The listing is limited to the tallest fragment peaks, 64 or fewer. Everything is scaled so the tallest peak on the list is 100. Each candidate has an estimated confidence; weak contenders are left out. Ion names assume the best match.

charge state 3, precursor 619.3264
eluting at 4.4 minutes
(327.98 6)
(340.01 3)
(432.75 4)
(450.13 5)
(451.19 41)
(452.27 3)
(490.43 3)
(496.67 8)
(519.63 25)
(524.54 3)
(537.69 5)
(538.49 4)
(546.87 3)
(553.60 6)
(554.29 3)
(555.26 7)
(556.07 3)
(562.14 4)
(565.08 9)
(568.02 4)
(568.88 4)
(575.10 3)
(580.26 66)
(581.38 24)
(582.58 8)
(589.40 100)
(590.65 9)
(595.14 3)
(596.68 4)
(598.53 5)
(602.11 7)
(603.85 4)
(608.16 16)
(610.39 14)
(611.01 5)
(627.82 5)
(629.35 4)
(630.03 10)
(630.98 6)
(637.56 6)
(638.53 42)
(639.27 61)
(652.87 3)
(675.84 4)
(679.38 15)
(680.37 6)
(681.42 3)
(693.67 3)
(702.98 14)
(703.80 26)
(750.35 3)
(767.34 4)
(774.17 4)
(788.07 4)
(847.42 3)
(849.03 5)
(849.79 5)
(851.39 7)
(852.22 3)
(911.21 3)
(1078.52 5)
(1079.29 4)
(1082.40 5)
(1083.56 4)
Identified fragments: 451.19 (y_1 +K[+304.2054]), 580.26 (y_2 +E), 679.38 (y_3 +V), 750.35 (y_4 +A), 589.40 (b_9^2), 639.27 (b_10^2 +V), 703.80 (b_11^2 +E), 630.03 (b_10-H2O^2), 452.27 (y_1 iso1), 581.38 (y_2 iso1), 680.37 (y_3 iso1)
Putative peptide: [+304.2054]-GDNTGDQNAVEK[+304.2054]
Assignment confidence: 0.99
Mods: an iTRAQ 8-plex tag on the N-terminus and an iTRAQ 8-plex tag on K12
Monoisotopic mass: 1854.9533 Da
Bond coverage: 4 of 11
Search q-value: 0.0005
Protein match: tRNA(Thr) (cytosine(32)-N(3))-methyltransferase (ABP140, Q08641)
Protein positions: 309-320

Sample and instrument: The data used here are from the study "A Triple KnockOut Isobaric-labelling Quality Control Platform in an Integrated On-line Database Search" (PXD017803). The sample was sourced from Saccharomyces cerevisiae. The enzyme used for digestion was trypsin. Fragmentation mode: CID. Fragment masses are of low resolution, good to about 0.5 m/z.